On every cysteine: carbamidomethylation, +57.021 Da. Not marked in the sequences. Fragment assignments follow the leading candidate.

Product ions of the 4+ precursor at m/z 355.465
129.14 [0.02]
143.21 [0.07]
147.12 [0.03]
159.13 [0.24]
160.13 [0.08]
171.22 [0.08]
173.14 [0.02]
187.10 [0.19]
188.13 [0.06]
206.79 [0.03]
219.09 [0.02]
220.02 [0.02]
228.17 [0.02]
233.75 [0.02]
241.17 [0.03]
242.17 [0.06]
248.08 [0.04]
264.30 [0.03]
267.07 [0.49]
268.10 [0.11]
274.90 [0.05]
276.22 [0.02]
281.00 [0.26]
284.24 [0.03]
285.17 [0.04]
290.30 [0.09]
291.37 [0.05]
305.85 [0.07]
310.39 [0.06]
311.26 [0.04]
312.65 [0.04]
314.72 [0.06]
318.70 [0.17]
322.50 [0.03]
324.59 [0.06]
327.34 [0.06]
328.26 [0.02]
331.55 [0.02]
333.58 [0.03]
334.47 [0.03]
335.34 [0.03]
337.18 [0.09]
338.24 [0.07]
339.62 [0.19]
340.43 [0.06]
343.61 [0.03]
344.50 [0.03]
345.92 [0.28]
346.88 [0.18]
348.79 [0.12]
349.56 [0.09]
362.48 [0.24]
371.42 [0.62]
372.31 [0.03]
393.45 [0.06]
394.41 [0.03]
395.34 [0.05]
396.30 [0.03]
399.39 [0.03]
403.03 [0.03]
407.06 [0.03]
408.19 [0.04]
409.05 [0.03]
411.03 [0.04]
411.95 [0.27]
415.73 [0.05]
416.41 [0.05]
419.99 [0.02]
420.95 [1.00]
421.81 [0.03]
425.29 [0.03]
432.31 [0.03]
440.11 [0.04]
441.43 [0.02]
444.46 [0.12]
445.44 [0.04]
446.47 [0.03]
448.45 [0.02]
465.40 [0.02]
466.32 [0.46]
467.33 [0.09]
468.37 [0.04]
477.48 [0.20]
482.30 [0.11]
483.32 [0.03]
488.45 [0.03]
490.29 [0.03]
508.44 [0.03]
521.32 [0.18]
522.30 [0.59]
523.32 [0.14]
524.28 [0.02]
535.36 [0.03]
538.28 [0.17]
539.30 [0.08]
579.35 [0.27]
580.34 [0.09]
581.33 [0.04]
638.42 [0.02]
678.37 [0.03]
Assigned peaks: [(147.12, "y1 +K"), (371.42, "y6^2+"), (420.95, "y7^2+ +V"), (477.48, "y8^2+ +L"), (318.70, "y8^3+"), (466.32, "b5"), (579.35, "b6 +L"), (290.30, "b6^2+"), (678.37, "b7 +V"), (339.62, "b7^2+"), (467.33, "b5 isotope"), (580.34, "b6 isotope")]
Candidate: TPVPALVLTDHKK
P(correct): 99%
Explained intensity: 33%
Cleavages seen: 4 of 12

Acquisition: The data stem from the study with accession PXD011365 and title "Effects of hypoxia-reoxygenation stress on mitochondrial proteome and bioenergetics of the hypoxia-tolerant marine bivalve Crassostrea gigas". Organism of origin: Magallana gigas. The sample: material: gill mitochondria; extract: phosphoprotein-enriched mitochondrial proteins. The sample was digested using trypsin. Fragmentation: CID. Fragment tolerance: 0.5 m/z.